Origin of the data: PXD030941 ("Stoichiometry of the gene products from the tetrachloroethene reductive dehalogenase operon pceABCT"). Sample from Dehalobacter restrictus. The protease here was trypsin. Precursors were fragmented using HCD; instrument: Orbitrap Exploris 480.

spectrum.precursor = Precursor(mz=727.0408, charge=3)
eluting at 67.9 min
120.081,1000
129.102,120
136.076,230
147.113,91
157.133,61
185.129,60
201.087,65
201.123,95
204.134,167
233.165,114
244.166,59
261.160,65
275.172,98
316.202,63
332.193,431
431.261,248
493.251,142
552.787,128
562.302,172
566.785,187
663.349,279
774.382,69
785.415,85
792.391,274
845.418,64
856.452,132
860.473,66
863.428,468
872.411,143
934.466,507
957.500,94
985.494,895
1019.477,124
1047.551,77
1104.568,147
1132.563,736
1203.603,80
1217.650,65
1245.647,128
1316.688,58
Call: LGLTRDEAEFLAAETMVGAGK [99%]
Chemical formula: C94H155N25O32S | Theoretical neutral mass: 2178.0991 Da | Precursor mass error: +0.7 ppm | Explained intensity: 88% | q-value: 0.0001 | Organism: Dehalobacter restrictus | Neutral mass: 2178.101 Da
Interpreted peaks: 147.113 [y1]; 204.134 [y2]; 275.172 [y3]; 332.193 [y4]; 431.261 [y5]; 562.302 [y6]; 663.349 [y7]; 792.391 [y8]; 863.428 [y9]; 934.466 [y10]; 1047.551 [y11]; 785.415 [b7]; 856.452 [b8]; 985.494 [b9]; 493.251 [b9²⁺]; 1132.563 [b10]; 566.785 [b10²⁺]; 1245.647 [b11]; 1316.688 [b12]; 129.102 [y1-H2O]; 774.382 [y8-H2O]; 845.418 [y9-H2O]; 957.500 [a9]; 1104.568 [a10]; 1217.650 [a11]; 157.133 [int LA-CO]; 185.129 [int LA]; 201.087 [int EA]; 233.165 [int FL-CO]; 261.160 [int FL]; 120.081 [imm F]